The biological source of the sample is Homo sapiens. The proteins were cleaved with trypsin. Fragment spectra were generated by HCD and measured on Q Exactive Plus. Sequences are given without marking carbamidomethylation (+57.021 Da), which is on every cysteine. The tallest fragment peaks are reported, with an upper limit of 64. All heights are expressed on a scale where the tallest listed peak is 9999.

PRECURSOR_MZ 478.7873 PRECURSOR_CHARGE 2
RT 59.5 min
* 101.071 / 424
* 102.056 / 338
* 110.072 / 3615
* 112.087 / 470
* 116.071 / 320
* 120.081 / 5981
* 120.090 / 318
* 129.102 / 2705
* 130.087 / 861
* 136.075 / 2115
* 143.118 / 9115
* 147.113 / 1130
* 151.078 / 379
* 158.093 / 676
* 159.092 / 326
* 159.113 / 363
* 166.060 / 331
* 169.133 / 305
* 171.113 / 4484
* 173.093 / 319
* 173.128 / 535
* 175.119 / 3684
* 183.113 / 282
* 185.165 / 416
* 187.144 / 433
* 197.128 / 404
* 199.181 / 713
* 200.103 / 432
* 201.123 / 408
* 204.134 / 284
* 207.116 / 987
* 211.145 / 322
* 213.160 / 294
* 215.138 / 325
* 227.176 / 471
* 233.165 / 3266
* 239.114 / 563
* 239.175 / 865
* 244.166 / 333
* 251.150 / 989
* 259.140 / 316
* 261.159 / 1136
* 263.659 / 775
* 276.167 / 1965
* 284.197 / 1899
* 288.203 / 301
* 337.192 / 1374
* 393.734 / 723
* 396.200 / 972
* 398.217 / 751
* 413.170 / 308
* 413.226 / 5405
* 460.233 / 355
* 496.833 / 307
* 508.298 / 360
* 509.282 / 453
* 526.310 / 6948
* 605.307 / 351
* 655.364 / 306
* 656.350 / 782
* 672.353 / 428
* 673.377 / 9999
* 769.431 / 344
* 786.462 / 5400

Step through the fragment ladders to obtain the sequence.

The neutral mass is 955.560 Da for the 2+ precursor at m/z 478.7873.

For the y series, read from the C-terminus and start from water plus a proton (19.018):
y1 175.119: +156.101 = R
y2 276.167: +101.048 = T
y3 413.226: +137.059 = H
y4 526.310: +113.084 = L/I
y5 673.377: +147.067 = F
y6 786.462: +113.085 = L/I
From the final y ion to the whole peptide (MH+): 170.11 = possibly A + V, or G + L/I (order not shown)

b ladder, starting at 1.007 for a proton, read from the N-terminus:
b2 171.113: +170.106 = possibly A + V, or G + L/I (order not shown)
b3 284.197: +113.084 = L/I

The steps fix <gap 170.106>LFLHTR, where a mass stands for residues that they leave open. I and L are not distinguished.

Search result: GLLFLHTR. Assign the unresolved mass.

170.106: GL, 170.106 by calculation
Total: 955.560 Da calculated, 955.560 Da from the precursor.

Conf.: 99%
Assignments:
- y1, 175.119
- y2, 276.167
- y3, 413.226
- y4, 526.310
- y4²⁺, 263.659
- y5, 673.377
- y5²⁺, 337.192
- y6, 786.462
- y6²⁺, 393.734
- b2, 171.113
- b3, 284.197
- y1-NH3, 158.093
- y2-NH3, 259.140
- y3-NH3, 396.200
- y4-H2O, 508.298
- y4-NH3, 509.282
- y5-H2O, 655.364
- y5-NH3, 656.350
- y6-NH3, 769.431
- a2, 143.118
- int LL-CO, 199.181
- int LL, 227.176
- int LF-CO, 233.165
- int HT, 239.114
- int LH, 251.150
- int LF, 261.159
- int FLH, 398.217
- Imm-H, 110.072
- Imm-R-NH3, 112.087
- Imm-F, 120.081